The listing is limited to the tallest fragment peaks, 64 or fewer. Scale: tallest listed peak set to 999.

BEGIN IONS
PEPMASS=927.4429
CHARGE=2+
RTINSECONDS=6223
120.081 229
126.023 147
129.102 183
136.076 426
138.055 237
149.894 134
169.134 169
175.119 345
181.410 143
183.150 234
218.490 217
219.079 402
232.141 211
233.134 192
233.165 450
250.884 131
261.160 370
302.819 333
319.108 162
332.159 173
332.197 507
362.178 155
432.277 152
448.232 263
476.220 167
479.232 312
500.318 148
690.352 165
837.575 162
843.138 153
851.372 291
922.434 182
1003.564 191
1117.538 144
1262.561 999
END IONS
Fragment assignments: 175.119 -> y1, 232.141 -> y2, 922.434 -> y8, 1262.561 -> y12, 261.160 -> b2, 332.197 -> b3, 479.232 -> b4, 233.165 -> a2, 219.079 -> int AM[+15.9949], 120.081 -> imm(F), 136.076 -> imm(Y)
Candidate sequences:
#1 FIAM[+15.9949]LPGGEAPEYTEGR, good, 90%
PTMs: oxidation on M4 | Theoretical neutral mass: 1852.8666 Da | Mass error: +2.5 ppm | Explained intensity: 50% | Bonds covered: 7 of 16 | Source protein: Peptidase T (pepT, B4EU85) | Observed mass: 1852.871 Da

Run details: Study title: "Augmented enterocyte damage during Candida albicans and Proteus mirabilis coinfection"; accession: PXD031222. The study's record names Candida albicans and Proteus mirabilis HI4320. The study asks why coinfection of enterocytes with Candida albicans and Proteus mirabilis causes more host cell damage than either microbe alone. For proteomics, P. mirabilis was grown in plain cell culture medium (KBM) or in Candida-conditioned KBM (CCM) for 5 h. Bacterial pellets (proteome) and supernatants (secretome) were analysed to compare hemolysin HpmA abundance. Sample details: strain: HI4320; medium: KBM cell culture medium; treatment: none (unconditioned medium); time: 5 h. Proteolysis was carried out with trypsin. Instrument | Q Exactive HF.